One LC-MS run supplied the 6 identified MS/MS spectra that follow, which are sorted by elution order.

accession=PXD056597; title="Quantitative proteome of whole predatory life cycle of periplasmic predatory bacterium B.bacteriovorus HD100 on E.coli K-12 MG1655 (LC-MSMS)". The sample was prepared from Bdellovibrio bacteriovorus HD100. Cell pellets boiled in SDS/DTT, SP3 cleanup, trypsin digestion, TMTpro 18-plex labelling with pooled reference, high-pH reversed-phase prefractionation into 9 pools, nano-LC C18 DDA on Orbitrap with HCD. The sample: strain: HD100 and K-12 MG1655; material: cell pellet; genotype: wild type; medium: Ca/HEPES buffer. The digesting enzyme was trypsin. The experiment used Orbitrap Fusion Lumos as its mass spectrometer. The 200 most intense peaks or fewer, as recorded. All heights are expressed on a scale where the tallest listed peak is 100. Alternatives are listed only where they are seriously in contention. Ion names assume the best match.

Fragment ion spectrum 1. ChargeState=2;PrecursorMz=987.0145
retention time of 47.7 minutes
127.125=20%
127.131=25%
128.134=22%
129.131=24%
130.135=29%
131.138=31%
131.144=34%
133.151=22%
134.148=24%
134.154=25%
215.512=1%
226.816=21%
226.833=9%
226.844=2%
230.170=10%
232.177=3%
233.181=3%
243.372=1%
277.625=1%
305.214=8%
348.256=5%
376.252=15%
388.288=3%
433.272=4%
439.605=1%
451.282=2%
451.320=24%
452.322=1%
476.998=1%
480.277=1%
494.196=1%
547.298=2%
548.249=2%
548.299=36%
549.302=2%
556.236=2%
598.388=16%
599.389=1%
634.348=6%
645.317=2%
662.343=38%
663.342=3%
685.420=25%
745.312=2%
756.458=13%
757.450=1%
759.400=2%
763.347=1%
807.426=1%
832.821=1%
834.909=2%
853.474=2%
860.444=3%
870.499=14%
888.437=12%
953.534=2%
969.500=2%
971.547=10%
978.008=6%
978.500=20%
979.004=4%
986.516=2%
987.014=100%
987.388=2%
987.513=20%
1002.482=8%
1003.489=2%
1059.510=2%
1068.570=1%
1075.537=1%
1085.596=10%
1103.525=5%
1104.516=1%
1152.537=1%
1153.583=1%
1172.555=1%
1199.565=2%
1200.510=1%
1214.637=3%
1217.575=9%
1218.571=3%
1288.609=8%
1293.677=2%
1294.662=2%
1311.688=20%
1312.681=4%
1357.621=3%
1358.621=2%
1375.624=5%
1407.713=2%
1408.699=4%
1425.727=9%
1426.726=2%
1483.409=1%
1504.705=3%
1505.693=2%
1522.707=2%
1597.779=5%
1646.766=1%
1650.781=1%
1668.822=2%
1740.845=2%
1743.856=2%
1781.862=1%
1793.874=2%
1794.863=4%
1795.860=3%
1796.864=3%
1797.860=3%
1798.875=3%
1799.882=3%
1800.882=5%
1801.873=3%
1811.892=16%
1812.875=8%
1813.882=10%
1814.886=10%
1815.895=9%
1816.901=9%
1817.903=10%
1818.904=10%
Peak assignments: 451.320 y1+ +K[TMTpro], 598.388 y2+ +F, 685.420 y3+ +S, 756.458 y4+ +A, 870.499 y5+ +N, 971.547 y6+ +T, 1085.596 y7+ +N, 1214.637 y8+ +E, 1311.688 y9+ +P, 1425.727 y10+ +N, 1597.779 y12+ +GD, 376.252 b1+ +[TMTpro]-A, 433.272 b2+ +G, 548.299 b3+ +D, 662.343 b4+ +N, 759.400 b5+ +P, 888.437 b6+ +E, 1002.482 b7+ +N, 1103.525 b8+ +T, 1217.575 b9+ +N, 1288.609 b10+ +A, 1522.707 b12+ +SF, 853.474 y5-NH3+, 953.534 y6-H2O+, 1068.570 y7-NH3+, 1293.677 y9-H2O+, 1294.662 y9-NH3+, 1407.713 y10-H2O+, 1408.699 y10-NH3+, 645.317 b4-NH3+, 1199.565 b9-H2O+, 1357.621 b11-H2O+, 1504.705 b12-H2O+, 348.256 a1+, 634.348 a4+, 860.444 a6+, 1075.537 a8+, 978.008 p-H2O++, 978.500 p-NH3++, 987.014 p++, 556.236 internal PENTN, 305.214 intact tag, 127.125 tag reporter, 127.131 tag reporter, 128.134 tag reporter, 129.131 tag reporter, 130.135 tag reporter, 131.138 tag reporter, 131.144 tag reporter, 133.151 tag reporter, 134.148 tag reporter, 134.154 tag reporter, 452.322 y1+ M+1, 549.302 b3+ M+1, 599.389 y2+ M+1, 663.342 b4+ M+1, 979.004 p-NH3++ M+1, 987.513 p++ M+1, 1003.489 b7+ M+1, 1218.571 b9+ M+1, 1312.681 y9+ M+1, 1358.621 b11-H2O+ M+1, 1426.726 y10+ M+1
Candidate: [TMTpro]-AGDNPENTNASFK[TMTpro]
Probability: 99%
Formula: C72[13C]14H135N19[15N]4O29; Species: Bdellovibrio bacteriovorus

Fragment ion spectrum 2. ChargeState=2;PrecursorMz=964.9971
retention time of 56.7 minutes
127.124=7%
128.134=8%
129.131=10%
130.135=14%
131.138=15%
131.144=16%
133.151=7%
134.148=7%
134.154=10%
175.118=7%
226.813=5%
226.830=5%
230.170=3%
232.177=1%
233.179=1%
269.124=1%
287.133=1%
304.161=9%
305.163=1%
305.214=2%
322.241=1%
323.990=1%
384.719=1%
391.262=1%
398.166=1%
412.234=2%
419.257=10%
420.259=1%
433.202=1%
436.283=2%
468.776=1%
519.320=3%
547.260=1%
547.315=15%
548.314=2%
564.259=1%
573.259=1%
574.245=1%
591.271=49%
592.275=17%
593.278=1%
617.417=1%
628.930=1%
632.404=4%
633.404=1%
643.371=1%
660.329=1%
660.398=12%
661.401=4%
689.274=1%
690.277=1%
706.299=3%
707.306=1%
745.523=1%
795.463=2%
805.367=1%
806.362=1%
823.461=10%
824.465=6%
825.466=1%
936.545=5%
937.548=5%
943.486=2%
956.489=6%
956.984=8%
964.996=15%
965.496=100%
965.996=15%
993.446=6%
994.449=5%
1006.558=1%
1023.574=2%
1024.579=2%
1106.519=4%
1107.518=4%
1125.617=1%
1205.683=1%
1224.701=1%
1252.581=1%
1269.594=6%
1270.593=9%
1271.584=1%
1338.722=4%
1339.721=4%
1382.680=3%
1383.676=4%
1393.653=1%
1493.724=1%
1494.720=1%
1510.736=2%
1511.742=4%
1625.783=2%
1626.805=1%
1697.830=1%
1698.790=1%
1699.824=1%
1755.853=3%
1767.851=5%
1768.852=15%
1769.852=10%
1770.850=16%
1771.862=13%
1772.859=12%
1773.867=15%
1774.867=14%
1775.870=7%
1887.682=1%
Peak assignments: 175.118 y1+ +R, 304.161 y2+ +E, 433.202 y3+ +E, 591.271 y5+ +GT, 706.299 y6+ +D, 805.367 y7+ +V, 993.446 y9+ +ST, 1269.594 y11+ +YI, 1382.680 y12+ +I, 1510.736 y13+ +Q, 419.257 b1+ +[TMTpro]-N, 547.315 b2+ +Q, 660.398 b3+ +I, 823.461 b4+ +Y, 936.545 b5+ +I, 1023.574 b6+ +S, 1338.722 b9+ +TVD, 287.133 y2-NH3+, 573.259 y5-H2O+, 574.245 y5-NH3+, 689.274 y6-NH3+, 643.371 b3-NH3+, 1006.558 b6-NH3+, 1205.683 b8-H2O+, 391.262 a1+, 519.320 a2+, 632.404 a3+, 795.463 a4+, 956.489 p-NH3++, 964.996 p++, 305.214 intact tag, 127.124 tag reporter, 128.134 tag reporter, 129.131 tag reporter, 130.135 tag reporter, 131.138 tag reporter, 131.144 tag reporter, 133.151 tag reporter, 134.148 tag reporter, 134.154 tag reporter, 305.163 y2+ M+1, 420.259 b1+ M+1, 548.314 b2+ M+1, 592.275 y5+ M+1, 593.278 y5+ M+2, 633.404 a3+ M+1, 661.401 b3+ M+1, 690.277 y6-NH3+ M+1, 707.306 y6+ M+1, 824.465 b4+ M+1, 825.466 b4+ M+2, 937.548 b5+ M+1, 956.984 p-NH3++ M+1, 994.449 y9+ M+1, 1024.579 b6+ M+1, 1270.593 y11+ M+1, 1339.721 b9+ M+1, 1383.676 y12+ M+1
Candidate: [TMTpro]-NQIYISTVDGTEER
Probability: 99%
Formula: C76[13C]7H134N20[15N]2O30; Species: Bdellovibrio bacteriovorus

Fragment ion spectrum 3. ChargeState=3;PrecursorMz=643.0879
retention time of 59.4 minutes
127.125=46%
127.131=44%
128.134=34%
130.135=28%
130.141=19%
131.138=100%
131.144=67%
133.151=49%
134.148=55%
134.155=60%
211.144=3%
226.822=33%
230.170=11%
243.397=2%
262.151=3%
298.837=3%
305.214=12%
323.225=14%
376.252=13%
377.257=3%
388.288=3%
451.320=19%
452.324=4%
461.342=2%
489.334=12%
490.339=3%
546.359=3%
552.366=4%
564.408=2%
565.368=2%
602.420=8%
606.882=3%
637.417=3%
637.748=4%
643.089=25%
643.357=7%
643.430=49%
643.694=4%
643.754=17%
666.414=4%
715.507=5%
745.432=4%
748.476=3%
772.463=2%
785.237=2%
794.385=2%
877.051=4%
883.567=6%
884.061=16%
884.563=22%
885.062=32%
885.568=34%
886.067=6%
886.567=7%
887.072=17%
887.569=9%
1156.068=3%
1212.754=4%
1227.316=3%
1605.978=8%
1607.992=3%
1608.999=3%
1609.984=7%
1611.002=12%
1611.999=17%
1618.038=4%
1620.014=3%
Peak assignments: 451.320 y1+ +K[TMTpro], 552.366 y2+ +T, 666.414 y3+ +N, 1212.754 y5+ +NK[TMTpro], 606.882 y5++, 376.252 b1+ +[TMTpro]-A, 489.334 b2+ +I, 602.420 b3+ +L, 715.507 b4+ +I, 461.342 a2+, 637.417 p-NH3+++, 643.089 p+++, 305.214 intact tag, 127.125 tag reporter, 127.131 tag reporter, 128.134 tag reporter, 130.135 tag reporter, 130.141 tag reporter, 131.138 tag reporter, 131.144 tag reporter, 133.151 tag reporter, 134.148 tag reporter, 134.155 tag reporter, 377.257 b1+ M+1, 452.324 y1+ M+1, 490.339 b2+ M+1, 637.748 p-NH3+++ M+1, 643.430 p+++ M+1
Candidate: [TMTpro]-AILINK[TMTpro]NTK[TMTpro]
Probability: 99%
Formula: C69[13C]21H158N16[15N]6O22; Species: Bdellovibrio bacteriovorus

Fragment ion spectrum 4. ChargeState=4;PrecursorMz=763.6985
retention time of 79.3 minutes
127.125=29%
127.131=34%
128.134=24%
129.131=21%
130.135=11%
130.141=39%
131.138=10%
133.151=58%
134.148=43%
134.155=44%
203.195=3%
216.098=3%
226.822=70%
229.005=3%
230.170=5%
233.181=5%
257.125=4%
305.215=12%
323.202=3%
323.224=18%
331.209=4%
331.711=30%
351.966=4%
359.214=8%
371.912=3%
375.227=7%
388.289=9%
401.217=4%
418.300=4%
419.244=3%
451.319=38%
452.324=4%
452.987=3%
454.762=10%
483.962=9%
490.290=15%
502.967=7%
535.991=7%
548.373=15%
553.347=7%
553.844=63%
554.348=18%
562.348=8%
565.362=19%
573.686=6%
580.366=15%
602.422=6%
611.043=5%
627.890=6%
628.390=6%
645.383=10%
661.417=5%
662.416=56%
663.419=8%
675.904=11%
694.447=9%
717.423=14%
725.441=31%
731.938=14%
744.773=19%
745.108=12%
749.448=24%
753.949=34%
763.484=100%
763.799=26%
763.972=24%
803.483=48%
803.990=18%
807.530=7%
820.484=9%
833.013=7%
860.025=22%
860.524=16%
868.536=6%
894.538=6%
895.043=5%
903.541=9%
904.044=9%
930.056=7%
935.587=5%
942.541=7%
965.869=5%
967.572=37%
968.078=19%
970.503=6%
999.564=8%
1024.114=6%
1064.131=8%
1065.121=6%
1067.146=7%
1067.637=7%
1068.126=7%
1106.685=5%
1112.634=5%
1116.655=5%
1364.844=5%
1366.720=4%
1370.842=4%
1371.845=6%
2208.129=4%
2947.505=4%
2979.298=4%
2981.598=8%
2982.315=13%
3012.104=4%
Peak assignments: 451.319 y1+ +K[TMTpro], 565.362 y2+ +N, 662.416 y3+ +P, 331.711 y3++, 749.448 y4+ +S, 375.227 y4++, 820.484 y5+ +A, 490.290 b2+ +[TMTpro]-GQ, 1106.685 b5+ +PSK[TMTpro], 553.844 b5++, 675.904 b7++ +PF, 725.441 b8++ +V, 753.949 b9++ +G, 803.483 b10++ +V, 860.025 b11++ +L, 903.541 b12++ +S, 967.572 b14++ +AG, 1024.114 b15++ +I, 1116.655 b17++ +NA, 645.383 y3-NH3+, 894.538 b12-H2O++, 930.056 b13-H2O++, 216.098 internal SAG, 257.125 internal NAA, 401.217 internal PFVG, 305.215 intact tag, 127.125 tag reporter, 127.131 tag reporter, 128.134 tag reporter, 129.131 tag reporter, 130.135 tag reporter, 130.141 tag reporter, 131.138 tag reporter, 133.151 tag reporter, 134.148 tag reporter, 134.155 tag reporter, 452.324 y1+ M+1, 554.348 b5++ M+1, 663.419 y3+ M+1, 803.990 b10++ M+1, 860.524 b11++ M+1, 895.043 b12-H2O++ M+1, 904.044 b12++ M+1, 968.078 b14++ M+1
Candidate: [TMTpro]-GQPSK[TMTpro]PFVGVLSAGINAASPNK[TMTpro]
Probability: 99%
Formula: C119[13C]21H230N30[15N]6O38; Species: Escherichia coli

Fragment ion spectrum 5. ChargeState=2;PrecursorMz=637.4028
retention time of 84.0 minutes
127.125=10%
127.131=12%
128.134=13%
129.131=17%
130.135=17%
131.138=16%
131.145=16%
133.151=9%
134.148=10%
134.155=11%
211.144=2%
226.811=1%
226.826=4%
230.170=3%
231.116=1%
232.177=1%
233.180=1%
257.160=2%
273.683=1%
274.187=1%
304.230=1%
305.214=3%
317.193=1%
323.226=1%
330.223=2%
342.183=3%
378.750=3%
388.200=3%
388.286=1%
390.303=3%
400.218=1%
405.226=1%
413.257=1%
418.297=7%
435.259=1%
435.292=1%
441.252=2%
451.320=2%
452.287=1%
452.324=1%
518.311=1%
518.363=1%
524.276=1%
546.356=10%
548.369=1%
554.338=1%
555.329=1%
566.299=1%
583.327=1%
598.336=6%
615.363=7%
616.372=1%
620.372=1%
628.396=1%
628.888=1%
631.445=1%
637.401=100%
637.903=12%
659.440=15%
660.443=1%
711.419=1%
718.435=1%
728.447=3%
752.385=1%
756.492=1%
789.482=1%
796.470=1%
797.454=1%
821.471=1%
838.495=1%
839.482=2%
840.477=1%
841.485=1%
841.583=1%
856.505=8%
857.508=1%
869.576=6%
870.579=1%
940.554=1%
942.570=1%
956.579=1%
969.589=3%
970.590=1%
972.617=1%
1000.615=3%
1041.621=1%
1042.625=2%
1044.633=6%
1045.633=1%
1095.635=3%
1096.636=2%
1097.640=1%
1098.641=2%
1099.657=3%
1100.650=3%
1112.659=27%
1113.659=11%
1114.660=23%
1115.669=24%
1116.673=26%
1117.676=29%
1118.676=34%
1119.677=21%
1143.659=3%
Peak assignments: 274.187 y2+ +VR, 405.226 y3+ +M, 518.311 y4+ +L, 615.363 y5+ +P, 728.447 y6+ +L, 856.505 y7+ +Q, 418.297 b1+ +[TMTpro]-L, 546.356 b2+ +Q, 659.440 b3+ +L, 756.492 b4+ +P, 869.576 b5+ +L, 1000.615 b6+ +M, 257.160 y2-NH3+, 388.200 y3-NH3+, 598.336 y5-NH3+, 711.419 y6-NH3+, 839.482 y7-NH3+, 390.303 a1+, 518.363 a2+, 631.445 a3+, 841.583 a5+, 972.617 a6+, 628.396 p-H2O++, 628.888 p-NH3++, 637.401 p++, 342.183 internal PLM, 441.252 internal PLMV, 452.287 internal QLPL, 305.214 intact tag, 127.125 tag reporter, 127.131 tag reporter, 128.134 tag reporter, 129.131 tag reporter, 130.135 tag reporter, 131.138 tag reporter, 131.145 tag reporter, 133.151 tag reporter, 134.148 tag reporter, 134.155 tag reporter, 637.903 p++ M+1, 660.443 b3+ M+1, 857.508 y7+ M+1, 870.579 b5+ M+1
Candidate: [TMTpro]-LQLPLMVR
Probability: 99%
Formula: C52[13C]7H105N13[15N]2O13S; Species: Bdellovibrio bacteriovorus

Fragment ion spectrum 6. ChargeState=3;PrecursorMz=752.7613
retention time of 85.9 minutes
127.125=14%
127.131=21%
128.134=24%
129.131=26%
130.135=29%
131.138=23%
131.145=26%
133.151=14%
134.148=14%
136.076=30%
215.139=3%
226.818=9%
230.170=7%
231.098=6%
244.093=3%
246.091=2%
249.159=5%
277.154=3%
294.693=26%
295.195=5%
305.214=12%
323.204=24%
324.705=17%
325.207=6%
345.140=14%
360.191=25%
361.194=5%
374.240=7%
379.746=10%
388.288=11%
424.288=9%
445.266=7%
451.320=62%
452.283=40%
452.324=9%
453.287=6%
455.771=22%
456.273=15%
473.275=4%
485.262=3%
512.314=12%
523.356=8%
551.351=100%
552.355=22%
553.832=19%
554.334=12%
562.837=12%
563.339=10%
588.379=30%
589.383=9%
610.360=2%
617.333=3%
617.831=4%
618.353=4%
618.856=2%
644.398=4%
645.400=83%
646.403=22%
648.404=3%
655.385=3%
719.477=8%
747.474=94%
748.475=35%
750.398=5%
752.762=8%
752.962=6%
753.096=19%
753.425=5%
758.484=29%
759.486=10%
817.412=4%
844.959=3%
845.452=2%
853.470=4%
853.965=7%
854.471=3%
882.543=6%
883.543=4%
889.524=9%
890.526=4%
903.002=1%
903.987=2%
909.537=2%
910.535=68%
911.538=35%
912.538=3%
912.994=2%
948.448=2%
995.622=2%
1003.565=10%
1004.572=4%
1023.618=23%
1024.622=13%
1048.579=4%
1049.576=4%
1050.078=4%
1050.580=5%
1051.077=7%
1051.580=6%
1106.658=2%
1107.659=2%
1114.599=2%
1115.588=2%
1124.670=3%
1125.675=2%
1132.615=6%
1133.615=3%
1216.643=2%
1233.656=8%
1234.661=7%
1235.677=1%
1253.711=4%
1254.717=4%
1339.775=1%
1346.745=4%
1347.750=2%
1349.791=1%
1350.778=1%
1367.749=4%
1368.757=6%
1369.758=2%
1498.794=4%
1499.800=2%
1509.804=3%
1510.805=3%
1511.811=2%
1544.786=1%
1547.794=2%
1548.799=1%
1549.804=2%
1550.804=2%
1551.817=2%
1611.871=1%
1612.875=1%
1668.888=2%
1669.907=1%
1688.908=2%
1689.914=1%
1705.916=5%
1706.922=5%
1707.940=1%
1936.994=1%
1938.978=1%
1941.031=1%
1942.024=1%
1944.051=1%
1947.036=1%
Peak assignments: 451.320 y1+ +K[TMTpro], 588.379 y2+ +H, 294.693 y2++, 645.400 y3+ +G, 323.204 y3++, 758.484 y4+ +I, 379.746 y4++, 889.524 y5+ +M, 445.266 y5++, 1003.565 y6+ +N, 1132.615 y7+ +E, 1233.656 y8+ +T, 617.333 y8++, 1346.745 y9+ +I, 1509.804 y10+ +Y, 1705.916 y12+ +PV, 853.470 y12++, 903.002 y13++ +V, 452.283 b1+ +[TMTpro]-F, 551.351 b2+ +V, 648.404 b3+ +P, 747.474 b4+ +V, 910.535 b5+ +Y, 1023.618 b6+ +I, 1124.670 b7+ +T, 1253.711 b8+ +E, 1367.749 b9+ +N, 1498.794 b10+ +M, 1611.871 b11+ +I, 1668.888 b12+ +G, 1114.599 y7-H2O+, 1115.588 y7-NH3+, 1688.908 y12-NH3+, 844.959 y12-NH3++, 1106.658 b7-H2O+, 424.288 a1+, 523.356 a2+, 719.477 a4+, 882.543 a5+, 995.622 a6+, 752.762 p+++, 215.139 internal IT, 231.098 internal TE, 244.093 internal EN, 246.091 internal NM, 249.159 internal YI-CO, 277.154 internal YI, 345.140 internal TEN, 360.191 internal PVY, 473.275 internal PVYI, 136.076 imm Y, 305.214 intact tag, 127.125 tag reporter, 127.131 tag reporter, 128.134 tag reporter, 129.131 tag reporter, 130.135 tag reporter, 131.138 tag reporter, 131.145 tag reporter, 133.151 tag reporter, 134.148 tag reporter, 295.195 y2++ M+1, 361.194 internal PVY M+1, 452.324 y1+ M+1, 453.287 b1+ M+1, 552.355 b2+ M+1, 589.383 y2+ M+1, 617.831 y8++ M+1, 646.403 y3+ M+1, 748.475 b4+ M+1, 753.096 p+++ M+1, 753.425 p+++ M+2, 759.486 y4+ M+1, 853.965 y12++ M+1, 854.471 y12++ M+2, 883.543 a5+ M+1, 890.526 y5+ M+1, 911.538 b5+ M+1, 912.538 b5+ M+2, 1004.572 y6+ M+1, 1024.622 b6+ M+1, 1107.659 b7-H2O+ M+1, 1125.675 b7+ M+1, 1133.615 y7+ M+1, 1234.661 y8+ M+1, 1254.717 b8+ M+1, 1347.750 y9+ M+1, 1368.757 b9+ M+1, 1369.758 b9+ M+2, 1499.800 b10+ M+1, 1510.805 y10+ M+1, 1511.811 y10+ M+2, 1612.875 b11+ M+1, 1689.914 y12-NH3+ M+1, 1706.922 y12+ M+1
Candidate: [TMTpro]-FVPVYITENMIGHK[TMTpro]
Probability: 99%
Formula: C93[13C]14H168N20[15N]4O26S; Species: Bdellovibrio bacteriovorus